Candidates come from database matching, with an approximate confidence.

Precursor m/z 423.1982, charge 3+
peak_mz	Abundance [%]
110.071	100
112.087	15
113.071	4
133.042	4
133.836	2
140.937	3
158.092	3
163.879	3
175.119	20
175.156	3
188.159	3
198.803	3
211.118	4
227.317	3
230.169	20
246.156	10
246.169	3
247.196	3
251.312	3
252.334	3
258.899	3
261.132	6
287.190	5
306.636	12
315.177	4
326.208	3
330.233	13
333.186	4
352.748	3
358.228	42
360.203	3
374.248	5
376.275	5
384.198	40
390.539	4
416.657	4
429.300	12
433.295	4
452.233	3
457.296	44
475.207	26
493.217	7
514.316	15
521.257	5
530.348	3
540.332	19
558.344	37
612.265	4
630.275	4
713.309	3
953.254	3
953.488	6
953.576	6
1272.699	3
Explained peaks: 175.119 -> y1 +R | 246.156 -> y2 +A | 287.190 -> b1 +(tmt)-G | 358.228 -> b2 +A | 457.296 -> b3 +V | 558.344 -> b4 +T | 158.092 -> y1-NH3 | 315.177 -> y3-H3PO4 | 475.207 -> y4-H3PO4 | 612.265 -> y5-H3PO4 | 306.636 -> y5-H3PO4^2+ | 713.309 -> y6-H3PO4 | 540.332 -> b4-H2O | 330.233 -> a2 | 429.300 -> a3 | 530.348 -> a4 | 390.539 -> precursor-H3PO4^3+ | 110.071 -> immonium H | 112.087 -> immonium R-NH3 | 133.042 -> immonium C(cam) | 230.169 -> cleaved tag
Ranked matches:
1. (tmt)-GAVTHC(cam)S(ph)AR 60%
2. (tmt)-GAVT(ph)HC(cam)SAR 35%
Too few site-determining ions to place the modification firmly.
Precursor neutral mass: 1266.573 Da

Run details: The sample was prepared from Chlamydomonas reinhardtii. Sample conditions: method: TMT 6-plex, Q Exactive Plus. For digestion, trypsin was used. Spectra were acquired by HCD fragmentation.